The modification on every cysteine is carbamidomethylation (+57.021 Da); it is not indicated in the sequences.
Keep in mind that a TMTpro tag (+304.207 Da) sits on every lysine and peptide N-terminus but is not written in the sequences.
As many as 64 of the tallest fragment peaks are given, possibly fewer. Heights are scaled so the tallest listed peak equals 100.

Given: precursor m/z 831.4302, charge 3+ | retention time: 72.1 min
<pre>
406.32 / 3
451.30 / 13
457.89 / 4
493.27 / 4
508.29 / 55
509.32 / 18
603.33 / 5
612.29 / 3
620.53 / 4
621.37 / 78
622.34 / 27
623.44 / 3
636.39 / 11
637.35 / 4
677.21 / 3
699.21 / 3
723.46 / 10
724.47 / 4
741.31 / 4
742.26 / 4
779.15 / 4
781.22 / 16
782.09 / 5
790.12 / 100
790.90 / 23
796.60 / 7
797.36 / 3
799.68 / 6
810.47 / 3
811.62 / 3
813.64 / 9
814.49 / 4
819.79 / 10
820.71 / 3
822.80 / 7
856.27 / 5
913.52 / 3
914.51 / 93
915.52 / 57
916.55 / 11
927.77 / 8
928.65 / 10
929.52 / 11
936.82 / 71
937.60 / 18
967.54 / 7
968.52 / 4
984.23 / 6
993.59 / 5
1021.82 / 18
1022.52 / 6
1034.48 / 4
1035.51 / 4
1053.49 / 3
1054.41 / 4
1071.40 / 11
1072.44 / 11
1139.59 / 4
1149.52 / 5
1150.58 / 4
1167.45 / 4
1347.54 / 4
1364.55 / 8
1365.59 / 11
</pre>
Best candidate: TSQPPVPQGEAEEDSQGK (99%)
Chemical formula: C93[13C]14H172N24[15N]4O39 | Explained intensity: 68% | Backbone bonds with an ion: 11 of 17 | Protein's organism: Homo sapiens | Precursor neutral mass: 2491.269 Da
Peak labels: {"790.12": "y12++", "914.51": "b6+", "621.37": "b3+", "936.82": "y15++", "915.52": "b6+ isotope", "508.29": "y2+", "622.34": "b3+ isotope", "1021.82": "b17++", "509.32": "y2+ isotope", "451.30": "y1+", "636.39": "y3+", "723.46": "y4+", "967.54": "y6+", "603.33": "b3-H2O+", "1149.52": "y8-H2O+", "993.59": "b7-H2O+", "724.47": "y4+ isotope", "1139.59": "b8+", "968.52": "y6+ isotope", "637.35": "y3+ isotope", "741.31": "y11++", "493.27": "b2+", "406.32": "b1+"}

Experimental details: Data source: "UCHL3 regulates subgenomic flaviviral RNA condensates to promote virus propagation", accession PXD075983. Source species: Homo sapiens. Conditions of this sample: strain: HEK293; material: streptavidin pulldown of cell lysate; extract: biotinylated proteins (BASU proximity labelling, streptavidin enrichment); mixed conditions: ZIKV sfRNA-BoxB or control RNA motif, Zika virus or mock infection. The protein sample was treated with trypsin for digestion. For these measurements the instrument was Q Exactive HF and fragmentation was done by CID. MS2 resolution: low (0.5 m/z tolerance).